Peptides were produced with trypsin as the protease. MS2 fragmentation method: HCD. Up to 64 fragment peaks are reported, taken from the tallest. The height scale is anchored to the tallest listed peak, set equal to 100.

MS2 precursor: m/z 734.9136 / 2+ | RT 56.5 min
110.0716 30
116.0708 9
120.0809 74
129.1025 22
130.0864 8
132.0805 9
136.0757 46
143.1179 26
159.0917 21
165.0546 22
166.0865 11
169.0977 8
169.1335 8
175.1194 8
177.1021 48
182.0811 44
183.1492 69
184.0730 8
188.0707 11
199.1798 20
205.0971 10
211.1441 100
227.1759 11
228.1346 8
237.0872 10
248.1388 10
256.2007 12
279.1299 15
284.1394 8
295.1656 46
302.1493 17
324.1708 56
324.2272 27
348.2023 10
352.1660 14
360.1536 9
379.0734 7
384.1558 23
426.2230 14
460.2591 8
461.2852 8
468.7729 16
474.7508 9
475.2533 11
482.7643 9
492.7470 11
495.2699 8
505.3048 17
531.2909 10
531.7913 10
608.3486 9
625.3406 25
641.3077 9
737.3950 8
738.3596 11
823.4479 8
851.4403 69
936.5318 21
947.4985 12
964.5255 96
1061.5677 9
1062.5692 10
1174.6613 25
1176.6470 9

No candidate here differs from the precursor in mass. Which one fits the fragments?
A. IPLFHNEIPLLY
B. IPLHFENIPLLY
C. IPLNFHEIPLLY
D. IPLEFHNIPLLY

Choose B, IPLHFENIPLLY.

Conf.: near certain
Peak labels: H immonium at 110.0716, F immonium at 120.0809, Y immonium at 136.0757, y1 at 182.0811, a2 at 183.1492, int LL-CO at 199.1798, b2 at 211.1441, int LL at 227.1759, int NI at 228.1346, y2 at 295.1656, b3 at 324.2272, int PLH at 348.2023, b7 2+ at 426.2230, b4 at 461.2852, b8 2+ at 482.7643, int PLHF at 495.2699, y4 at 505.3048, b9 2+ at 531.2909, b9 2+ 13C at 531.7913, b5 at 608.3486, b6 at 737.3950, int PLHFEN at 738.3596, a7 at 823.4479, b7 at 851.4403, a8 at 936.5318, b8-NH3 at 947.4985, b8 at 964.5255, b9 at 1061.5677, b9 13C at 1062.5692, b10 at 1174.6613